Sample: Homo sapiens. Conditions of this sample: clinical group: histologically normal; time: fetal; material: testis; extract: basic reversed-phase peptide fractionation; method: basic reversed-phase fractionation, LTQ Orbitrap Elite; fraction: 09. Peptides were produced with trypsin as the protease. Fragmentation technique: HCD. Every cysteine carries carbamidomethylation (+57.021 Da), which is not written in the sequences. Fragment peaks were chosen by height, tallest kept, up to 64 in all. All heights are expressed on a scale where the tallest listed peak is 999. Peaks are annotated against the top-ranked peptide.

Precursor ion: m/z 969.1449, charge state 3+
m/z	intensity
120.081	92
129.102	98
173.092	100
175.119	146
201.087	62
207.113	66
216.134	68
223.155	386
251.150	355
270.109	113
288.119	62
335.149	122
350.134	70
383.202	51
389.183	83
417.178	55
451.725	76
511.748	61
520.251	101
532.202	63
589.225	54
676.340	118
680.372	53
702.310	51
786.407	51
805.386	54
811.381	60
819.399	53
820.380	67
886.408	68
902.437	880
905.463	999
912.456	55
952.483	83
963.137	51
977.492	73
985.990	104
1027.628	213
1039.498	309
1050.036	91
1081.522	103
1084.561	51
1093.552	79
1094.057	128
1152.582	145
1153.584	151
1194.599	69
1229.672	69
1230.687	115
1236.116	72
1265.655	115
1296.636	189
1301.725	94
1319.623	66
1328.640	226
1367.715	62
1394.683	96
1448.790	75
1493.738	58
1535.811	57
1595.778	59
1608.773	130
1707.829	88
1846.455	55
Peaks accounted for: 175.119 is y1 +R | 335.149 is y2 +C | 676.340 is y5 +IVE | 805.386 is y6 +E | 902.437 is y7 +P | 451.725 is y7++ | 1039.498 is y8 +H | 520.251 is y8++ | 1152.582 is y9 +L | 1265.655 is y10 +I | 1595.778 is y13 +N(+0.98)NT | 912.456 is y15++ +EV | 985.990 is y16++ +F | 1050.036 is y17++ +K | 1093.552 is y18++ +S | 1236.116 is y21++ +DGI | 201.087 is b2 +EA | 288.119 is b3 +S | 511.748 is y8-NH3++ | 270.109 is b3-H2O | 417.178 is b4-H2O | 532.202 is b5-H2O | 589.225 is b6-H2O | 702.310 is b7-H2O | 173.092 is a2 | 963.137 is prec-H2O+++ | 216.134 is internal SK | 223.155 is internal LH-CO | 251.150 is internal LH | 350.134 is internal SFD | 120.081 is immonium F | 1094.057 is y18++ isotope | 1153.584 is y9 isotope
Call: EASFDGISKFEVN(+0.98)NTILHPEIVECR, 50%; alternatively EASFDGISKFEVNN(+0.98)TILHPEIVECR, 40%